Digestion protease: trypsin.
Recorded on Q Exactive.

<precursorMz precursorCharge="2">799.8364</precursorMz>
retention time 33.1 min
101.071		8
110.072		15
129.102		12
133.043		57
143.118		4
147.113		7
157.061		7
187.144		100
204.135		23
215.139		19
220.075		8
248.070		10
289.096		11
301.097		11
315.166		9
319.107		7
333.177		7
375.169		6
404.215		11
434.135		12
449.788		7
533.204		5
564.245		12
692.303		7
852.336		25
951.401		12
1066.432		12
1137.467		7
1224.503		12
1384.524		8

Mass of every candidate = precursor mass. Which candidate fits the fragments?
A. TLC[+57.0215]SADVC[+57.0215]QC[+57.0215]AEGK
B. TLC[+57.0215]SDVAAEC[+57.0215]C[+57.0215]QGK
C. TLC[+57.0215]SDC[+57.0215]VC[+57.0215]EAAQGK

A fits best. b and y ions with a match: 14 for A, 8 for B and 7 for C.

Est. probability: 99%
What each peak is:
101.071 imm. Q
129.102 y1-H2O
133.043 imm. C(cam)
147.113 y1
187.144 a2
204.135 y2
215.139 b2
220.075 int(C[+57.0215]S-CO)
248.070 int(C[+57.0215]S)
289.096 int(C[+57.0215]Q)
301.097 int(C[+57.0215]SA-H2O)
315.166 y3-H2O
319.107 int(C[+57.0215]SA)
333.177 y3
375.169 b3
404.215 y4
434.135 int(C[+57.0215]SAD)
564.245 y5
692.303 y6
852.336 y7
951.401 y8
1066.432 y9
1137.467 y10
1224.503 y11
1384.524 y12